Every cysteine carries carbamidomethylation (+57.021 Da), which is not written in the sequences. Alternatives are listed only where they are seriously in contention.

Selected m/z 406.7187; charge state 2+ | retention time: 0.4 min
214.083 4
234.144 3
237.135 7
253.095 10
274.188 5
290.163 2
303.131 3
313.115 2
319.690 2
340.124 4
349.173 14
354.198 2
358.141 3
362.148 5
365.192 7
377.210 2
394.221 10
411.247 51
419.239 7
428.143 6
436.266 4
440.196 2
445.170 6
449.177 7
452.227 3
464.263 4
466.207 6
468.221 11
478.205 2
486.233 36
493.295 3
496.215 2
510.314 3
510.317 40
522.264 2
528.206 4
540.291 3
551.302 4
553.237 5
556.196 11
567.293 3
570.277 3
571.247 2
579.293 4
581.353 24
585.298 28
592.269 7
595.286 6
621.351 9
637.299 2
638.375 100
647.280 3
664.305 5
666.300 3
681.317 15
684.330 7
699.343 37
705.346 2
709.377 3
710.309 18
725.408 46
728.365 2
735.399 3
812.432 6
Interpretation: LNVHDSK
Probability: 98%
Bond coverage: 5 of 6; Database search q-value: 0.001; Precursor neutral mass: 811.423 Da; Stretches of unproven order: S6-K7
Ions assigned:
  234.144 y2
  349.173 y3
  486.233 y4
  585.298 y5
  699.343 y6
  464.263 b4
  579.293 b5
  468.221 y4-H2O
  567.293 y5-H2O
  436.266 a4
  812.432 precursor
  340.124 HDS internal
  466.207 NVHD internal

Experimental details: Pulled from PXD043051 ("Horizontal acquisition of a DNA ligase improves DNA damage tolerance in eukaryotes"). Organism of origin: Adineta vaga. Sample conditions: material: whole animal soluble protein extract. Enzymatic digestion was performed using trypsin. Recorded on timsTOF Pro.